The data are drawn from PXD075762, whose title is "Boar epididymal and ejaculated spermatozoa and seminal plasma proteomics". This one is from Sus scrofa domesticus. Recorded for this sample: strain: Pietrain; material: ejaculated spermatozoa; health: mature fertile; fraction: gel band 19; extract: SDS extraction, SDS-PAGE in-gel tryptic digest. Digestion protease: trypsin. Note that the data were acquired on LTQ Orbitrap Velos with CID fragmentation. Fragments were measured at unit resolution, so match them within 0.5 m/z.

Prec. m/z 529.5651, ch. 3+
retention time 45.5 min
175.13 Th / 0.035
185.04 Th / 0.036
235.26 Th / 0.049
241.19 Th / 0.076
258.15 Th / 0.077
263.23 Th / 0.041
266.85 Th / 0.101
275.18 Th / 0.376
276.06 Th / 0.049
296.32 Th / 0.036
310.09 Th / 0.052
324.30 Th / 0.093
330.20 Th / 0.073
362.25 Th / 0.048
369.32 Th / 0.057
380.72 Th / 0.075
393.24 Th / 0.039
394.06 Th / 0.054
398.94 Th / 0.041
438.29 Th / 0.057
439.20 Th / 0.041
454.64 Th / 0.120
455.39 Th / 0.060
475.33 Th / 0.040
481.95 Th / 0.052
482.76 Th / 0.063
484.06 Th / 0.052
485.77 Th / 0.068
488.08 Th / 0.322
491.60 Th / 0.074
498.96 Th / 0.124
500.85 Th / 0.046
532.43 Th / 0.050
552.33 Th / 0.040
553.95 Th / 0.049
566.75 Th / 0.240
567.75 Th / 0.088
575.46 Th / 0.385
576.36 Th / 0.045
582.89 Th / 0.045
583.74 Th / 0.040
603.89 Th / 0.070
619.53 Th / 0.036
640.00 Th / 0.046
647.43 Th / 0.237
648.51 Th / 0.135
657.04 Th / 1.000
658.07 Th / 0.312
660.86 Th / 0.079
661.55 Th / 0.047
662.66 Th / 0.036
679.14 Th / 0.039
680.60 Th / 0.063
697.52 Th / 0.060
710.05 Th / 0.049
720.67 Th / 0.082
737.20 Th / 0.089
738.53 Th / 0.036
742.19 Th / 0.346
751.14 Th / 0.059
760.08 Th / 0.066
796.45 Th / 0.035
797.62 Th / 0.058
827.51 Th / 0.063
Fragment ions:
* 175.13 = y1
* 266.85 = y3^2
* 275.18 = b2
* 324.30 = y4^2
* 369.32 = y2
* 438.29 = b3
* 454.64 = y6^2
* 532.43 = y3
* 566.75 = y8-H2O^2 or y8-NH3^2
* 575.46 = y8^2
* 647.43 = y4
* 657.04 = y9^2
* 737.20 = y10^2
* 827.51 = b6
Ranking:
1. NC(cam)YQNFLDYH(cam)R	very likely, 90%
Precursor mass error: +0.2 ppm
Share of listed intensity explained: 44%
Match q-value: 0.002
Neutral mass: 1585.673 Da
Stretches of unproven order: Q4-N5